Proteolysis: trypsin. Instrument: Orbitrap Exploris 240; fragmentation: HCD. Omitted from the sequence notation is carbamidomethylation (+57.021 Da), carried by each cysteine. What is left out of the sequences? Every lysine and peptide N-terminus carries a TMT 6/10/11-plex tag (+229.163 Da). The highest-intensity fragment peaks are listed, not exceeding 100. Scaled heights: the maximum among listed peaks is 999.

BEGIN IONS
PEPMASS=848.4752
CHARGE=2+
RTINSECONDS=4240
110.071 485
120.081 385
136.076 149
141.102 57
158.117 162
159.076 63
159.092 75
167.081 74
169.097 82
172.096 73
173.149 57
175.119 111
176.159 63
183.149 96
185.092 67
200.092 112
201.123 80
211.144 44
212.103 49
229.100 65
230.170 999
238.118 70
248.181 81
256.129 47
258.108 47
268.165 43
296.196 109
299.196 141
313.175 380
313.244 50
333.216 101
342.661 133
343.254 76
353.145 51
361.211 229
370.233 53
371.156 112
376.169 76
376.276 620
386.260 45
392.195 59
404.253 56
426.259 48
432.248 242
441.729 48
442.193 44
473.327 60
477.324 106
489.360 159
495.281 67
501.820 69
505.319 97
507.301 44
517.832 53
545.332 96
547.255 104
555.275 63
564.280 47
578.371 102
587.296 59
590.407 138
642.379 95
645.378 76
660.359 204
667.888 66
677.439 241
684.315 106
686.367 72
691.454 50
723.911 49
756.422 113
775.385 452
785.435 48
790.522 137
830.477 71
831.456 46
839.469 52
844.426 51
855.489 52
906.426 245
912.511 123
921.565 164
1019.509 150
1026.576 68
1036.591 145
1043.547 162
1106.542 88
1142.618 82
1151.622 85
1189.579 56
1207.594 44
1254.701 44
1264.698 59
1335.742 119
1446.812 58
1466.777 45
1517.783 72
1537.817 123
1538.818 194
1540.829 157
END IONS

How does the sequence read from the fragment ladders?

The neutral mass of the precursor (m/z 848.4752, 2+) is 1694.936 Da.

y-ion series, C-terminus onward, starting at 19.018 (water plus a proton):
y1 376.276: +357.258 = K(+229.16)
y2 489.360: +113.084 = L/I
y3 590.407: +101.047 = T
y4 677.439: +87.032 = S
y5 790.522: +113.083 = L/I
y6 921.565: +131.043 = M
y7 1036.591: +115.026 = D
y8 1151.622: +115.031 = D
y9 1264.698: +113.076 = L/I
y10 1335.742: +71.044 = A
What is left from the last y ion to MH+: 360.20 = M with the terminal +229.16

Beginning at a proton (1.007), read the b ions from the N-terminus:
b1 361.211: +360.204 = M with the terminal +229.16
b2 432.248: +71.037 = A
b3 545.332: +113.084 = L/I
b4 660.359: +115.027 = D
b5 775.385: +115.026 = D
b6 906.426: +131.041 = M
b7 1019.509: +113.083 = L/I
b8 1106.542: +87.033 = S
b9 1207.594: +101.052 = T
The gap from the last b ion to the whole peptide (MH+, less water) is 470.34, which corresponds to possibly K(+229.16) + L/I

It matches MALDDMISTLK, which is 1694.935 Da by calculation. The mass differences alone cannot distinguish L from I.

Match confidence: very high, 99%
Assignments: tag ion at 230.170, a1 at 333.216, b1 at 361.211, y1 at 376.276, a2 at 404.253, b2 at 432.248, y2 at 489.360, b3 at 545.332, y3 at 590.407, b4 at 660.359, y4 at 677.439, b5 at 775.385, y5 at 790.522, precursor-H2O++ at 839.469, b6 at 906.426, y6 at 921.565, b7 at 1019.509, y7 at 1036.591, b8 at 1106.542, y8 at 1151.622, b9-H2O at 1189.579, b9 at 1207.594, y9 at 1264.698, y10 at 1335.742